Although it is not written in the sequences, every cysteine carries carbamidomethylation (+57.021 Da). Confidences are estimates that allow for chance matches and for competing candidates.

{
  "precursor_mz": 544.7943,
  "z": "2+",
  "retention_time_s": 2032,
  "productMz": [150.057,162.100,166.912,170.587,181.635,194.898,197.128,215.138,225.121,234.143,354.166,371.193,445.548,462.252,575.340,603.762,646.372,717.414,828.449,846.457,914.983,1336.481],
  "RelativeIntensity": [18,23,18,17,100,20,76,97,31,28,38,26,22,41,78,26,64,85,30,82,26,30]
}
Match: ELEAALDISK
How sure: secure
Calculated mass: 1087.5761 Da
Explained intensity: 61%
Cleavages seen: 6 of 9
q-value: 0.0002
Protein match: Cell division control protein 24 (CDC24, P11433)
Location: 436-445
Annotation: 215.138 [a2], 225.121 [b2-18], 234.143 [y2], 354.166 [b3-18], 371.193 [int AALD], 462.252 [y4], 575.340 [y5], 646.372 [y6], 717.414 [y7], 828.449 [y8-18], 846.457 [y8]

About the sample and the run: This one is from Saccharomyces cerevisiae. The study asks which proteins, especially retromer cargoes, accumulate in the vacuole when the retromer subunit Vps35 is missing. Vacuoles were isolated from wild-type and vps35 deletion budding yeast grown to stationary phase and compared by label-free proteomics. Sample details: strain: BY4741; material: isolated vacuoles; genotype: vps35 deletion; time: stationary phase. Protease for the digest: trypsin. MS2 spectra: HCD, acquired on Orbitrap Eclipse.